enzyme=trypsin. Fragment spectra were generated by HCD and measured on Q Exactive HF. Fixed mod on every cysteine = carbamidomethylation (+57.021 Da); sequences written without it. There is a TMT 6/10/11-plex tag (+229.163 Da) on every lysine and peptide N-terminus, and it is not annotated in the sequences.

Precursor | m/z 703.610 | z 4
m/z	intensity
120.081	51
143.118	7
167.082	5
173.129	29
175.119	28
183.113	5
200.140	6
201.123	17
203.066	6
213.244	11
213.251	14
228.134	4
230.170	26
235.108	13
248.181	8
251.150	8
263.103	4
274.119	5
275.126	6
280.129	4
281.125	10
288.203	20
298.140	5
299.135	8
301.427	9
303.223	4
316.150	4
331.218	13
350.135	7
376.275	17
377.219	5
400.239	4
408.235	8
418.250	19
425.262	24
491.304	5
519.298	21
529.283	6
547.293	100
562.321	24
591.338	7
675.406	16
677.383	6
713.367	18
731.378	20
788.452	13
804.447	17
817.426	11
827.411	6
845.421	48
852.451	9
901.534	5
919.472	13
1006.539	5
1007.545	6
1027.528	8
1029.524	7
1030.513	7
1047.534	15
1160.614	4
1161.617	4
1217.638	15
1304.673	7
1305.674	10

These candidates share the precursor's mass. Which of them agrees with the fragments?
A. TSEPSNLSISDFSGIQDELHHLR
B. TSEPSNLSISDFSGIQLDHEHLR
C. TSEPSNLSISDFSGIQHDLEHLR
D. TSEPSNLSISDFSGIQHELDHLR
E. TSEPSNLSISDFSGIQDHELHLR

A = TSEPSNLSISDFSGIQDELHHLR. Matched ions (b and y): 17 for A, 14 for B, 14 for C, 14 for D and 15 for E.

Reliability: 0.99
Fragment annotation: imm. F (120.081), LS-CO internal (173.129), y1 (175.119), LS-H2O internal (183.113), NL-CO internal (200.140), LS internal (201.123), SD internal (203.066), NL internal (228.134), tag ion (230.170), FS internal (235.108), LH internal (251.150), DF internal (263.103), HH internal (275.126), PSN-H2O internal (281.125), y2 (288.203), ISD-H2O internal (298.140), PSN internal (299.135), a1 (303.223), ISD internal (316.150), b1 (331.218), SDF internal (350.135), b2-H2O (400.239), y3-NH3 (408.235), b2 (418.250), y3 (425.262), a3 (519.298), b3-H2O (529.283), b3 (547.293), y4 (562.321), y5 (675.406), b5-H2O (713.367), b5 (731.378), y6 (804.447), a6 (817.426), y14++ (827.411), b6 (845.421), y7 (919.472), b8-H2O (1027.528), y8-H2O (1029.524), y8-NH3 (1030.513), y8 (1047.534), y9 (1160.614), y9 13C (1161.617), y10 (1217.638), y11 (1304.673), y11 13C (1305.674)
Further peaks fit a co-eluting peptide: TM(ox)LFNIHSLEWDK [z=3] - y1 (376.275), y2 (491.304), b3 (591.338), y3 (677.383), b5 (852.451), y6 (1006.539)